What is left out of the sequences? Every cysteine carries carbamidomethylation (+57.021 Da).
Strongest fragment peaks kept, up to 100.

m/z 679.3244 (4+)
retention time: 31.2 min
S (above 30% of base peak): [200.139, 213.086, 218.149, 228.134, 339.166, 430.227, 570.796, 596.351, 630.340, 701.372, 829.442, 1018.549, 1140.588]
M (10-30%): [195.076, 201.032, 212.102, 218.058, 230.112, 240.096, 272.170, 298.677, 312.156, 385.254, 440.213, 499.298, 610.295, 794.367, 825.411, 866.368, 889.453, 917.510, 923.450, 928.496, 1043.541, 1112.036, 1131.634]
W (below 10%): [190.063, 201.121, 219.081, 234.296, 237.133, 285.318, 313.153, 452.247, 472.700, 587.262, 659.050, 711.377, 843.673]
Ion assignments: 218.149 y2, 430.227 y4, 630.340 y6, 701.372 y7, 829.442 y8, 928.496 y9, 1043.541 y10, 1140.588 y11, 570.796 y11++, 200.139 y2-H2O, 201.121 y2-NH3, 312.156 PDV internal, 440.213 PDVQ internal
Interpretation: TTADIGANTPDATKGCPDVQASLPDAK
Confidence in the match: probable, 90%
Molecular formula: C112H184N32O44S
Mass error: -6.6 ppm
Matched intensity: 46%
Bonds covered: 8 of 26

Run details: Species of origin: Homo sapiens. Sample conditions: material: urine; method: MStern blot, Q Exactive, 75 min gradient, DDA. The technique used to fragment the peptides was HCD.